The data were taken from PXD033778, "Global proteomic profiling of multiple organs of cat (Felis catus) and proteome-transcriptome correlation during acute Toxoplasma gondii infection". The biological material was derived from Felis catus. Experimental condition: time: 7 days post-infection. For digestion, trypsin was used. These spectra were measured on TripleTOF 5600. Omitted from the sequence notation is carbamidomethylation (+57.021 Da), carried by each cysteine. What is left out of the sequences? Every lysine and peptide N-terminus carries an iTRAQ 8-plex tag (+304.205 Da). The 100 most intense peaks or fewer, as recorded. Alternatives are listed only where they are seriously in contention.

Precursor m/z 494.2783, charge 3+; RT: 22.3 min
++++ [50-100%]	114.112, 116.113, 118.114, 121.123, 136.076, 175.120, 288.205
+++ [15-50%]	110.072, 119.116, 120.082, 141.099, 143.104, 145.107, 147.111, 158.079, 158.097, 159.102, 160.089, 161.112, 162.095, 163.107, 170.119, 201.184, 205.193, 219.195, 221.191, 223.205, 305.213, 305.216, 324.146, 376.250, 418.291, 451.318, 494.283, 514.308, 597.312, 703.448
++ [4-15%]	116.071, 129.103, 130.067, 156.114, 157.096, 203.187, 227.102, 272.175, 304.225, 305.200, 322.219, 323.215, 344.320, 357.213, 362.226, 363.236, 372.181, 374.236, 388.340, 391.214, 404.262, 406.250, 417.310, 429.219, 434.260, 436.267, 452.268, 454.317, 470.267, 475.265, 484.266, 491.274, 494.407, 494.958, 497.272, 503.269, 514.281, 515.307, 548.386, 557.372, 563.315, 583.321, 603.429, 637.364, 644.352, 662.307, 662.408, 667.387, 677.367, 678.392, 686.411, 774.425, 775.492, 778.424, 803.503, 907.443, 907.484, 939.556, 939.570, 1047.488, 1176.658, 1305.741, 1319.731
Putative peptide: IRETYPELR (0.90)
Elemental formula: C59[13C]7H109N18[15N]O19 | Monoisotopic mass: 1479.8352 Da | Mass error: -14.9 ppm | Cleavages seen: 7 of 8 | Source protein: Sidoreflexin (SFXN1, A0ABI7ZQY0) | Precursor neutral mass: 1479.813 Da
Peaks accounted for: tag reporter at 114.112; tag reporter at 116.113; tag reporter at 118.114; tag reporter at 119.116; tag reporter at 121.123; imm Y at 136.076; y1 at 175.120; y2 at 288.205; whole tag at 305.216; b1 at 418.291; b5-H2O^2 at 475.265; y4-NH3 at 497.272; y4 at 514.308; y4 isotope at 515.307; b2-NH3 at 557.372; y5 at 677.367; b3-NH3 at 686.411; b3 at 703.448; y6 at 778.424; y7 at 907.443